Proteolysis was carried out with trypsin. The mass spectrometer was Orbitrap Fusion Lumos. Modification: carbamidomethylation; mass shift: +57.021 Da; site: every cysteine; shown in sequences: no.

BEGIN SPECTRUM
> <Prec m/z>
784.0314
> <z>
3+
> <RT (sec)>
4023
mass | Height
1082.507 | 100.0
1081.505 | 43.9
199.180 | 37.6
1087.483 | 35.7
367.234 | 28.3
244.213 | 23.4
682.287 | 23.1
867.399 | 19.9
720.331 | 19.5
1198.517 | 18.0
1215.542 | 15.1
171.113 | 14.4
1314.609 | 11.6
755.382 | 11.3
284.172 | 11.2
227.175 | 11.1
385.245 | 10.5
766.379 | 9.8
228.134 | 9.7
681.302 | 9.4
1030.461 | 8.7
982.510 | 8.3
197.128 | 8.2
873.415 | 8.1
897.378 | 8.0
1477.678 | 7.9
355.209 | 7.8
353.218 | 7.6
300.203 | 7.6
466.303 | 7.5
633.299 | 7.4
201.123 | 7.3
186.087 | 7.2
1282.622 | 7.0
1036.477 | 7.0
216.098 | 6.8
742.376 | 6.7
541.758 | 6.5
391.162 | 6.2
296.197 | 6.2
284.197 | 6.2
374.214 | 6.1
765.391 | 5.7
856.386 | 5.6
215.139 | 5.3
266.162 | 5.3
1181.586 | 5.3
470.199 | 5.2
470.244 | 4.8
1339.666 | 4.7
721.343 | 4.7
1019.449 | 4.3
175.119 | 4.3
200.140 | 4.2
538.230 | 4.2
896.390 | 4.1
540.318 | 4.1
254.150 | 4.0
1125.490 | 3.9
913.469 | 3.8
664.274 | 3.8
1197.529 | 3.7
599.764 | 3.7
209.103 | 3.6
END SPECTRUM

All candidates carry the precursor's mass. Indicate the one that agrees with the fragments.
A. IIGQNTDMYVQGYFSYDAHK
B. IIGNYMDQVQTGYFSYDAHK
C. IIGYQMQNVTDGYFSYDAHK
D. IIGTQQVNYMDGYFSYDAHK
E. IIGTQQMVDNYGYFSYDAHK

Answer: A
Count of matched b and y ions: 15 for A, 10 for B, 10 for C, 11 for D and 11 for E.

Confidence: 0.99
Explained peaks:
| m/z | ion |
|---|---|
| 284.172 | y2 |
| 355.209 | y3 |
| 633.299 | y5 |
| 720.331 | y6 |
| 867.399 | y7 |
| 1030.461 | y8 |
| 1087.483 | y9 |
| 1215.542 | y10 |
| 1314.609 | y11 |
| 1477.678 | y12 |
| 227.175 | b2 |
| 284.197 | b3 |
| 742.376 | b7 |
| 873.415 | b8 |
| 1036.477 | b9 |
| 266.162 | y2-H2O |
| 1197.529 | y10-H2O |
| 1198.517 | y10-NH3 |
| 599.764 | y10-NH3 2+ |
| 856.386 | b8-NH3 |
| 1019.449 | b9-NH3 |
| 199.180 | a2 |